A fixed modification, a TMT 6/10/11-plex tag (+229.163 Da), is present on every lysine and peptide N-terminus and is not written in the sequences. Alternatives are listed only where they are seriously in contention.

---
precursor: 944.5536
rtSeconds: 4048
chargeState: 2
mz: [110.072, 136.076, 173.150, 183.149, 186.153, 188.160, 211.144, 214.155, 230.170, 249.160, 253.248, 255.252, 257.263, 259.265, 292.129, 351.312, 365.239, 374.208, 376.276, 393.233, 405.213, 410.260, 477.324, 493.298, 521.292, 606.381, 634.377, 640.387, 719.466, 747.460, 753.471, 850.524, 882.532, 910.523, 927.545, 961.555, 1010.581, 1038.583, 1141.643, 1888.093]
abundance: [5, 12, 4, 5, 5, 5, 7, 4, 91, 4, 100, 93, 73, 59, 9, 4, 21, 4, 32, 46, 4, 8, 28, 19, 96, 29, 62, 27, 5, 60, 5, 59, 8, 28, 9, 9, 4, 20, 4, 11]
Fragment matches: 376.28 y1 +K, 477.32 y2 +T, 640.39 y3 +Y, 753.47 y4 +L, 850.52 y5 +P, 1141.64 y7 +YQ, 393.23 b1 +Y, 521.29 b2 +Q, 634.38 b3 +I, 747.46 b4 +L, 910.52 b5 +Y, 1038.58 b6 +Q, 961.56 y6-NH3, 365.24 a1, 493.30 a2, 606.38 a3, 719.47 a4, 882.53 a5, 1010.58 a6, 1888.09 precursor, 183.15 int PL-CO, 211.14 int PL, 292.13 int YQ, 374.21 int PLY, 405.21 int LYQ, 136.08 imm. Y, 230.17 cleaved tag
Candidate peptides:
#1 YQILYQPLYTK (0.99)
Modifications: only the fixed ones
Chemical formula: C86[13C]8H144N16[15N]2O22
Theoretical neutral mass: 1887.0912 Da
Cleavages seen: 10 of 10
Measured neutral mass: 1887.093 Da
Order not shown by the fragments: none

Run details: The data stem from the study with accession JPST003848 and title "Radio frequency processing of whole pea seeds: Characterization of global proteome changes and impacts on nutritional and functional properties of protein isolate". The sample was obtained from Lathyrus oleraceus subsp. oleraceus. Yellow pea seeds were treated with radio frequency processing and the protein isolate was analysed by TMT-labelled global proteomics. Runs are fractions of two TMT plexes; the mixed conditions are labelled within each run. Protease used: trypsin. Tandem mass spectra were obtained on Q Exactive.